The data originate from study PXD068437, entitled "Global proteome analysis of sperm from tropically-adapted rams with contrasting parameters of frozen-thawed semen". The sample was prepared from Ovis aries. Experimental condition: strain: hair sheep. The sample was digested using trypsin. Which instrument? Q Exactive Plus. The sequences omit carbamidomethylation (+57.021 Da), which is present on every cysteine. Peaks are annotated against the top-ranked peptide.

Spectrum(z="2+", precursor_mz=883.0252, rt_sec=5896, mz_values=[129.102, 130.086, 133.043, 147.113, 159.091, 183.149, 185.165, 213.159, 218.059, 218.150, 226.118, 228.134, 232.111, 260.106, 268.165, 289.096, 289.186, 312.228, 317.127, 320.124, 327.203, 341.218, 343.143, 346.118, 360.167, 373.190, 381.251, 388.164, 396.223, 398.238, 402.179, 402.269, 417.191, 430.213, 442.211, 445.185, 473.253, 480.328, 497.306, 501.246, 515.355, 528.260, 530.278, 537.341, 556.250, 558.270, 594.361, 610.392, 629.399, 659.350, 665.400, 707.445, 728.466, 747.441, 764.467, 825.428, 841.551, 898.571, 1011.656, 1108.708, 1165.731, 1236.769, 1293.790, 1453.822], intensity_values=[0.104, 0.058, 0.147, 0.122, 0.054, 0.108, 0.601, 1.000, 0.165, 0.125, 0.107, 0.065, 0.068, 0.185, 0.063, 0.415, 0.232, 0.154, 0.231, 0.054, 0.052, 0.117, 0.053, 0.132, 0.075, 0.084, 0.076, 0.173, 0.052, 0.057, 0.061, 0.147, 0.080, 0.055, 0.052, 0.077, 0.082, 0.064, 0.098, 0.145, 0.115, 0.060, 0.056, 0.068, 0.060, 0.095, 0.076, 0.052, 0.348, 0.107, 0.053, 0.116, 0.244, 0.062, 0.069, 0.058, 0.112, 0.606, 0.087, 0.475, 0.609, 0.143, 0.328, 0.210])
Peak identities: 147.113 y1, 218.150 y2, 289.186 y3, 402.269 y4, 515.355 y5, 629.399 y6, 728.466 y7, 841.551 y8, 898.571 y9, 1011.656 y10, 1108.708 y11, 1165.731 y12, 1236.769 y13, 1293.790 y14, 1453.822 y15, 213.159 b2, 312.228 b3, 129.102 y1-H2O, 130.086 y1-NH3, 185.165 a2, 218.059 int. CG, 226.118 int. AGP, 228.134 int. NL, 232.111 int. VC-CO, 260.106 int. VC, 268.165 int. GPI, 289.096 int. CGA, 317.127 int. VCG, 327.203 int. LVN, 341.218 int. NLL, 346.118 int. CGAG, 373.190 int. LVC, 381.251 int. PIGL, 388.164 int. VCGA, 430.213 int. LVCG, 594.361 int. PIGLVN, 133.043 immonium C(cam)
Candidate: VLVCGAGPIGLVNLLAAK 99%
Precursor error: +1.5 ppm | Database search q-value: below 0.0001 | Precursor neutral mass: 1764.036 Da | Order taken from the database: V1-L2